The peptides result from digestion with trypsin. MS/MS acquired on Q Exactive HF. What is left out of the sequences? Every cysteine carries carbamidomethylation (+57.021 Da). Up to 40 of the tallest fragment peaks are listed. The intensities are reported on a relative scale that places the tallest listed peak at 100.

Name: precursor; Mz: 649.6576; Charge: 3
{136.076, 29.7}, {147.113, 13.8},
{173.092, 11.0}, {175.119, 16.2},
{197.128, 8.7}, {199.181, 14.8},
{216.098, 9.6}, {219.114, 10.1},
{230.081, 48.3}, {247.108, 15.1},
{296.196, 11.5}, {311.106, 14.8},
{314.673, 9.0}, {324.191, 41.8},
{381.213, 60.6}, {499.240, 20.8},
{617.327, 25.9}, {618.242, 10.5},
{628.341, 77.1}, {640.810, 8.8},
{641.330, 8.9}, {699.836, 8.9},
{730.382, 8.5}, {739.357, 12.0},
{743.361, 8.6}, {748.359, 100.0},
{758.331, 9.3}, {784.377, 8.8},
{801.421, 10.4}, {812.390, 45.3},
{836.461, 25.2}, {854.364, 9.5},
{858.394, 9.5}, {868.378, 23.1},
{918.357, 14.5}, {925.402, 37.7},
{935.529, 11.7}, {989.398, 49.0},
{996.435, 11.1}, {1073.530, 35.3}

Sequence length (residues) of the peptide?
Its length is 18 residues.

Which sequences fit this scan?
(-17.03)-QLVGAPTSHSKDDPEVQR, 0.99

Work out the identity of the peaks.
y(1)+ = 175.119, y(5)+ = 628.341, y(5)++ = 314.673, y(6)+ = 743.361, y(7)+ = 858.394, y(9)+ = 1073.530, y(12)++ = 699.836, y(13)++ = 748.359, y(15)++ = 812.390, b(3)+ = 324.191, b(4)+ = 381.213, y(13)-H2O++ = 739.357, a(2)+ = 197.128, a(3)+ = 296.196

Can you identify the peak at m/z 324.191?
The annotation at m/z 324.191 is b(3)+, which stands for the first 3 residues (QLV), charge 1+.

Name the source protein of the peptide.
Cysteine proteinase CG12163 (100123649, A0A7M7G8P9), residues 594 to 611.